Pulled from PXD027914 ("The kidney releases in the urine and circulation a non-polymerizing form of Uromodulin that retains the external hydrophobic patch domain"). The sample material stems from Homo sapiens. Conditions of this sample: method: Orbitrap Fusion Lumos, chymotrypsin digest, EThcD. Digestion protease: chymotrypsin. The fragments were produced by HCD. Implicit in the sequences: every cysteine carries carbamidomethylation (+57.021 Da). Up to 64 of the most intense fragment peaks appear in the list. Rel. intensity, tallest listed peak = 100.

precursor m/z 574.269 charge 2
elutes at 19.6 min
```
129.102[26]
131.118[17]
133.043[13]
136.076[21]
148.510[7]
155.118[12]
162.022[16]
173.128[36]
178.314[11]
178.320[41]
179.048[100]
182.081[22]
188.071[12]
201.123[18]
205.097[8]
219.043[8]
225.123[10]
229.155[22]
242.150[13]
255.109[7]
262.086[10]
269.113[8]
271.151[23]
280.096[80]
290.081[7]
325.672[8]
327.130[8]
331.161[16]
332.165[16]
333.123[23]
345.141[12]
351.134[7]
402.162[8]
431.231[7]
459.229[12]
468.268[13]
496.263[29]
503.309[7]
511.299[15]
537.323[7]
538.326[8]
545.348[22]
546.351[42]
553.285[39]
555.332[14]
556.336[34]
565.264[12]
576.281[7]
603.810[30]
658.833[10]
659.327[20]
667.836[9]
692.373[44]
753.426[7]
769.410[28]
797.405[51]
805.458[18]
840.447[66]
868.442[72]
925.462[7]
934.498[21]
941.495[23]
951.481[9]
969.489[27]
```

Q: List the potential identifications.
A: RNPQGPFATC
Match confidence: almost certain

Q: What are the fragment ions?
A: 133.043: Imm-C(cam), 179.048: y1, 262.086: y2-H2O, 271.151: b2, 280.096: y2, 325.672: b6++, 333.123: y3-H2O, 351.134: y3, 468.268: a4, 496.263: b4, 553.285: b5, 565.264: precursor-H2O++, 769.410: a7, 797.405: b7, 840.447: a8, 868.442: b8, 941.495: a9, 951.481: b9-H2O, 969.489: b9

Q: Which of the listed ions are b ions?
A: b2, b4, b5, b6, b7, b8 and b9.